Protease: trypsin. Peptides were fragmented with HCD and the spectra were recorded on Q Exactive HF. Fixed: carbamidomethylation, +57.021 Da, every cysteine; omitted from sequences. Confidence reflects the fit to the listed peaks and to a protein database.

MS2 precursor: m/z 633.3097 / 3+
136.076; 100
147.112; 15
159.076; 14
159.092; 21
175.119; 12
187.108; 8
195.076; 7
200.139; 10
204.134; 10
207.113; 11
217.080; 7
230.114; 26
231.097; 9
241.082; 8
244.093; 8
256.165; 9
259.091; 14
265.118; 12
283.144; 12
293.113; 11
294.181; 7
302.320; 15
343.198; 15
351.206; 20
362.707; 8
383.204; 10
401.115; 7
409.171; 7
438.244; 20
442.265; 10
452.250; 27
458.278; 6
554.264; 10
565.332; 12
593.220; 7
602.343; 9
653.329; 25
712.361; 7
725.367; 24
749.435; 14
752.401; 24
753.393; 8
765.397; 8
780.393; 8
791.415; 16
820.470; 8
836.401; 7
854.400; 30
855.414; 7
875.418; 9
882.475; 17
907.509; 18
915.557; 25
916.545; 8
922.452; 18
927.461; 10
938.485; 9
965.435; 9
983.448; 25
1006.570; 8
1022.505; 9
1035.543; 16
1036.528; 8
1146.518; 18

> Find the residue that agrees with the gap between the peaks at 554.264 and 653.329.
Gap: 99.065 | Match: valine (V) | Residue mass: 99.068

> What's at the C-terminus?
It is lysine (K).

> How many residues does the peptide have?
Peptide length = 15 residues.

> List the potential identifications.
1. FYKDVVYEECLTGFK	0.90

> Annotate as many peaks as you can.
136.076: imm. Y, 147.112: y1, 159.076: int TG, 231.097: int EE-CO, 241.082: int EE-H2O, 259.091: int EE, 265.118: int YE-CO, 283.144: a2, 293.113: int YE, 294.181: y2, 343.198: int KDV, 351.206: y3, 442.265: int KDVV, 452.250: y4, 554.264: b4, 565.332: y5, 653.329: b5, 725.367: y6, 752.401: b6, 836.401: y7-H2O, 854.400: y7, 965.435: y8-H2O, 983.448: y8, 1146.518: y9

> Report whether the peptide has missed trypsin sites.
Cleavage did not occur after K3; the total is 1.